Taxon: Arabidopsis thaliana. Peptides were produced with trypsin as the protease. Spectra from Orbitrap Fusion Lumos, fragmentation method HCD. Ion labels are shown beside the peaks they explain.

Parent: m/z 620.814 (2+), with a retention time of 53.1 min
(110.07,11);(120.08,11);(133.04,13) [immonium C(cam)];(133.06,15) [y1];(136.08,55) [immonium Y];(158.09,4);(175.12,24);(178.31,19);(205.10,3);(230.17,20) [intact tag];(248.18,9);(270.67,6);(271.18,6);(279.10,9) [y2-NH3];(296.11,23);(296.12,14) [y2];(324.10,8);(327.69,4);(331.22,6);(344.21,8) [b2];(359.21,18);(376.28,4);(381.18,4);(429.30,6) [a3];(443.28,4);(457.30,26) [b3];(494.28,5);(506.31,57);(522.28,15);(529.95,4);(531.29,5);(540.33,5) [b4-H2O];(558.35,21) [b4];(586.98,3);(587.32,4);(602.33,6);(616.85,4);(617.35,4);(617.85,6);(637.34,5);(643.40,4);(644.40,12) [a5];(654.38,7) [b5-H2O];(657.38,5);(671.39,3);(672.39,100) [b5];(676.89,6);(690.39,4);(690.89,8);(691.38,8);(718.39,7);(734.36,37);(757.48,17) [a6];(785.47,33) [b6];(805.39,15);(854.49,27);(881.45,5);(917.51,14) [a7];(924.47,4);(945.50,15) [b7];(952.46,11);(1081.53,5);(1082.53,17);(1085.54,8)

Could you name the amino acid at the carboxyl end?
Asparagine (N).

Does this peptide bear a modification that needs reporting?
Yes, the peptide bears a TMT 6/10/11-plex tag on the N-terminus and carbamidomethylation on C7.

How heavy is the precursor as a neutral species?
Result 1239.613 Da; calc: (m/z − 1.00728) × 2.

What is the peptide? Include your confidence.
(+229.16)-GGITNIC(+57.02)YN
Posterior probability: 0.99

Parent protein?
Acetyl-coenzyme A synthetase, chloroplastic/glyoxysomal (ACS, B9DGD6), residues 161 to 169 (other genes whose proteins hold it: 3).

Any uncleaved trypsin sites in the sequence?
Count: 0.

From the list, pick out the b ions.
b2, b3, b4, b5, b6 and b7.